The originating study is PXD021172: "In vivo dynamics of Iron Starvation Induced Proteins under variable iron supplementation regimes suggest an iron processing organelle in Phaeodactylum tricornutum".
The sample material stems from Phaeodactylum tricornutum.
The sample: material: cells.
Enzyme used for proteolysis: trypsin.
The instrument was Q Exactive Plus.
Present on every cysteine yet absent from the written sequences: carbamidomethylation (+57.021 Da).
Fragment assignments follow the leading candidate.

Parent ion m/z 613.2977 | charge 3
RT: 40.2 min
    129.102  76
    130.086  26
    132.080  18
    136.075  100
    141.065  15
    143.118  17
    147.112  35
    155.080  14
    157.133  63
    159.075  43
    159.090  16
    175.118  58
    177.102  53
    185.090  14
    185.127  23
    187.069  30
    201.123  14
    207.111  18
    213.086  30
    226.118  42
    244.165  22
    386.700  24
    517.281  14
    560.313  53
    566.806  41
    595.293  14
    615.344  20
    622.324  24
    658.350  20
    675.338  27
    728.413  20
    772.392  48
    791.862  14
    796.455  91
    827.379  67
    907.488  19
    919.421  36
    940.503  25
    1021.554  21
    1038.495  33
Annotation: 175.118 y1+ +R | 560.313 y5+ | 675.338 y6+ +D | 772.392 y7+ +P | 386.700 y7++ | 791.862 y14++ | 827.379 y15++ +A | 185.127 b2+ +AI | 919.421 b9+ | 157.133 a2+
Proposed sequence: AIANNQVEGFPDTGQVR and a sodium ion in place of a proton (+21.982 Da), position not fixed by the fragments, 40%
Measured neutral mass: 1836.871 Da